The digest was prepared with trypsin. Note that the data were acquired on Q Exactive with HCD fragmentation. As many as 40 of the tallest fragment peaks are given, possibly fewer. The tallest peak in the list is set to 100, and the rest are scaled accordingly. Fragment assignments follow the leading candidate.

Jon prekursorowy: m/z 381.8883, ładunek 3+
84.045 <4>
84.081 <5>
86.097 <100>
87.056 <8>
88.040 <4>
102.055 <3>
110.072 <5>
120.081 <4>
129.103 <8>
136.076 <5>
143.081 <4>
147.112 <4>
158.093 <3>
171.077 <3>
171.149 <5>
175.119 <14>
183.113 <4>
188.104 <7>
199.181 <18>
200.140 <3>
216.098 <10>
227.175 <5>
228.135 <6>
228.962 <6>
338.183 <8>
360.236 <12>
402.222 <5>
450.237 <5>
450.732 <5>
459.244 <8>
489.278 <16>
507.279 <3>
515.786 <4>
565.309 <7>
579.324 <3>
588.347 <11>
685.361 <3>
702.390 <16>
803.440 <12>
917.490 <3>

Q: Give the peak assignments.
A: y1 +R = 175.119; y3 +GK = 360.236; y4 +E = 489.278; y5 +V = 588.347; y6 +N = 702.390; y7 +T = 803.440; y7^2 = 402.222; y8^2 +N = 459.244; y9^2 +L = 515.786; b2 +IL = 227.175; y1-17 = 158.093; y6-17 = 685.361; y8-18^2 = 450.237; y8-17^2 = 450.732; a2 = 199.181; NT-28 internal = 188.104; LN-28 internal = 200.140; NT internal = 216.098; LN internal = 228.135; imm. E-18 = 84.045; imm. K-17 = 84.081; imm. L/I = 86.097; imm. N = 87.056; imm. E = 102.055

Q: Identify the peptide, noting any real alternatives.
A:
1. ILNTNVEGKR, probability 99%

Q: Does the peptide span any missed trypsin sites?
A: 1, on the C-terminal side of K9.